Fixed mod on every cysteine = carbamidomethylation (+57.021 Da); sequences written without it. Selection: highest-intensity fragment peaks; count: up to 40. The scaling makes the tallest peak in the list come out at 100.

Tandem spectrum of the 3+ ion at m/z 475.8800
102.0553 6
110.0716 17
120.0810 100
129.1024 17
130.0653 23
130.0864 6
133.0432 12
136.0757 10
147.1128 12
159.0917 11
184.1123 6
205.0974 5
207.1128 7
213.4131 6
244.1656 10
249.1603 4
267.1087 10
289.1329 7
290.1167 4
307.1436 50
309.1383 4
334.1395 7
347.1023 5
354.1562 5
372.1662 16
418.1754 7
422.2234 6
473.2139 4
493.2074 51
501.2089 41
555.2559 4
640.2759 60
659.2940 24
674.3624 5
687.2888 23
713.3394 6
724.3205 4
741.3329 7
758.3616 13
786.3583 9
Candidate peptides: {"SFHEWVFGECK": 0.99}
Modifications: only the fixed ones
Chemical formula: C66H88N16O18S
Calculated mass: 1424.6183 Da
Precursor error: -0.1 ppm
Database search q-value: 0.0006
Neutral mass: 1424.618 Da
Termini: one end was not made by the enzyme
Residues whose order the peaks leave open: S1-H3, G8-E9
Fragment matches:
102.0553 6 immonium E
110.0716 17 immonium H
120.0810 100 immonium F
129.1024 17 y1-H2O
130.0653 23 ?
130.0864 6 y1-NH3
133.0432 12 immonium C(cam)
136.0757 10 ?
147.1128 12 y1
159.0917 11 immonium W
184.1123 6 ?
205.0974 5 internal-FG
207.1128 7 a2
213.4131 6 ?
244.1656 10 ?
249.1603 4 ?
267.1087 10 internal-HE
289.1329 7 y2-H2O
290.1167 4 y2-NH3
307.1436 50 y2
309.1383 4 ?
334.1395 7 internal-FGE
347.1023 5 internal-GEC
354.1562 5 b3-H2O
372.1662 16 b3
418.1754 7 y3-H2O
422.2234 6 ?
473.2139 4 a4
493.2074 51 y4
501.2089 41 b4
555.2559 4 ?
640.2759 60 y5
659.2940 24 a5
674.3624 5 ?
687.2888 23 b5
713.3394 6 ?
724.3205 4 ?
741.3329 7 ?
758.3616 13 a6
786.3583 9 b6

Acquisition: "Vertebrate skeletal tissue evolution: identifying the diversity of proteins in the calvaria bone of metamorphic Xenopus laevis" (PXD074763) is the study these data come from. This sample is of Xenopus laevis origin. The sample: material: calvaria bone (frontoparietal); time: stage NF60 (metamorphic tadpole). Proteolysis was carried out with trypsin. Recorded on Q Exactive HF-X. Multiply charged fragments may be listed at their singly charged m/z, since the data were charge-deconvoluted.